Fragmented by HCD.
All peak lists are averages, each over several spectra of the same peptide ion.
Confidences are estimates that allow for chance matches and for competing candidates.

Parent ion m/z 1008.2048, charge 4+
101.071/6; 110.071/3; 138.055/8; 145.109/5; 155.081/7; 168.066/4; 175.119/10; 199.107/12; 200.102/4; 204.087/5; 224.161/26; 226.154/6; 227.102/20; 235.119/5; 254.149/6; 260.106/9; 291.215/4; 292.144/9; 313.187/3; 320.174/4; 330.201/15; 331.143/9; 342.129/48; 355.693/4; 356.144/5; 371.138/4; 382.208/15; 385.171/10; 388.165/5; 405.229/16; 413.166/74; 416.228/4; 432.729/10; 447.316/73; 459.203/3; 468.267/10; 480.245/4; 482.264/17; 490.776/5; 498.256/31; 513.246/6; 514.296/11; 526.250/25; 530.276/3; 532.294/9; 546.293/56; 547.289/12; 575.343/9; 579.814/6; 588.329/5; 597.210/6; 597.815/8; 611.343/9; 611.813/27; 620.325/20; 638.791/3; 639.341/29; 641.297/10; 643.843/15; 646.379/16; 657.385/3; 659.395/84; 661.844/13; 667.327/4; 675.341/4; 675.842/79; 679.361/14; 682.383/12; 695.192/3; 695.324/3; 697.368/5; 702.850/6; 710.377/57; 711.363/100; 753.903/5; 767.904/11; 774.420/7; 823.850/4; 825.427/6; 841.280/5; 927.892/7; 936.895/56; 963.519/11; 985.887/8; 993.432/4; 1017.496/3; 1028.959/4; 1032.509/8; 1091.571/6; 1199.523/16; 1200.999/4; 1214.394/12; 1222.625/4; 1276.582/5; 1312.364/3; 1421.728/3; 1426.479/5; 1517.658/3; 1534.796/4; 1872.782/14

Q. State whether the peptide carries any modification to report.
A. Yes, list an iTRAQ 4-plex tag on the N-terminus, oxidation on M1, phosphorylation on S22 and an iTRAQ 4-plex tag on K32.

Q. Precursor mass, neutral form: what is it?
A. 4028.790 Da; that is (m/z − 1.00728) times 4.

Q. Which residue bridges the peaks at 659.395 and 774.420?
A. Here the gap is 115.025, a match for aspartate (D) with its residue mass of 115.027.

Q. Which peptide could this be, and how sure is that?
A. (+144.10)-M(+15.99)LPHAPGVQMQAIPEDAIPEES(+79.97)GDEDEEDPDK(+144.10)R - very high, 99%

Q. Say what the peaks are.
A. 175.119 -> y1 +R | 447.316 -> y2 +K(+144.10) | 224.161 -> y2(2+) | 659.395 -> y4 +PD | 330.201 -> y4(2+) | 774.420 -> y5 +D | 1032.509 -> y7 +EE | 1276.582 -> y9 +ED | 638.791 -> y9(2+) | 985.887 -> y15(2+) | 292.144 -> b1 +(+144.10)-M(+15.99) | 405.229 -> b2 +L | 639.341 -> b4 +PH | 320.174 -> b4(2+) | 710.377 -> b5 +A | 355.693 -> b5(2+) | 432.729 -> b7(2+) +PG | 963.519 -> b8 +V | 482.264 -> b8(2+) | 1091.571 -> b9 +Q | 546.293 -> b9(2+) | 1222.625 -> b10 +M | 611.813 -> b10(2+) | 675.842 -> b11(2+) +Q | 711.363 -> b12(2+) +A | 1534.796 -> b13 +I | 767.904 -> b13(2+) | 1517.658 -> y12-H3PO4 | 823.850 -> y13-H3PO4(2+) | 1872.782 -> y15-H3PO4 | 936.895 -> y15-H3PO4(2+) | 993.432 -> y16-H3PO4(2+) | 1028.959 -> y17-H3PO4(2+) | 1199.523 -> y20-H3PO4(2+) | 575.343 -> b4-CH4SO | 646.379 -> b5-CH4SO | 667.327 -> b11-NH3(2+) | 702.850 -> b12-NH3(2+) | 611.343 -> a4 | 682.383 -> a5 | 155.081 -> int(PG) | 199.107 -> int(PE-CO) | 200.102 -> int(QA) | 227.102 -> int(PE) | 235.119 -> int(PH) | 254.149 -> int(PGV) | 260.106 -> int(QM) | 313.187 -> int(QAI) | 331.143 -> int(MQA) | 342.129 -> int(PED) | 356.144 -> int(PEE) | 382.208 -> int(PGVQ) | 388.165 -> int(QMQ) | 413.166 -> int(PEDA) | 459.203 -> int(QMQA) | 513.246 -> int(PGVQM) | 526.250 -> int(PEDAI) | 695.192 -> int(PEES(+79.97)GD) | 101.071 -> immonium Q | 110.071 -> immonium H | 145.109 -> tag ion

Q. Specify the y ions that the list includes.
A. y1, y2, y4, y5, y7, y9 and y15.

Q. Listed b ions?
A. b1, b2, b4, b5, b7, b8, b9, b10, b11, b12 and b13.